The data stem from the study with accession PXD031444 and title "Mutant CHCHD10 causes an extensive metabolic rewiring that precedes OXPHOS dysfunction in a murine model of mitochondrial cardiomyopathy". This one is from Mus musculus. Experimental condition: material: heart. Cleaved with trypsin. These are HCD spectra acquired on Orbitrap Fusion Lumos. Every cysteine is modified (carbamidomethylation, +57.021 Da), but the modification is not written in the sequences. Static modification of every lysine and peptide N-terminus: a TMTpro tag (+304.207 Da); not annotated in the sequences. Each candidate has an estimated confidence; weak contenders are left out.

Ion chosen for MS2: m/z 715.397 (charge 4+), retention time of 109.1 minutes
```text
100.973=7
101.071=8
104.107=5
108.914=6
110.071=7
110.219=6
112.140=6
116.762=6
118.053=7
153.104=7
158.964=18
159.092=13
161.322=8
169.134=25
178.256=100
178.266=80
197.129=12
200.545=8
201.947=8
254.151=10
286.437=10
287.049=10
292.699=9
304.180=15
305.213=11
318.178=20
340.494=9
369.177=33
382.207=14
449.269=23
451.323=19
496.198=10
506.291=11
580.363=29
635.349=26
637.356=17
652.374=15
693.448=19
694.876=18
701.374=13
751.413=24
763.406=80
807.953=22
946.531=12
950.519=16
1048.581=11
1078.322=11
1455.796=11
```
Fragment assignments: 451.323 [y1]; 580.363 [y2]; 693.448 [y3]; 637.356 [y8++]; 694.876 [y9++]; 751.413 [y10++]; 807.953 [y11++]; 950.519 [y14++]; 1048.581 [y16++]; 449.269 [b2]; 635.349 [b3]; 763.406 [b4]; 254.151 [internal PVG]; 369.177 [internal PVGD]; 382.207 [internal QPVG]; 101.071 [Q immonium]; 110.071 [H immonium]; 159.092 [W immonium]; 305.213 [tag ion]
Possible peptides:
1) GSWQPVGDLLIDSLQDHLEK: 99%
Molecular formula: C116[13C]14H206N28[15N]4O39 | Theoretical neutral mass: 2857.5471 Da | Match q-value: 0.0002 | From protein: Dystrophin (Dmd, P11531) | Residues: 2951-2970 | Protein's organism: Mus musculus | Observed mass: 2857.559 Da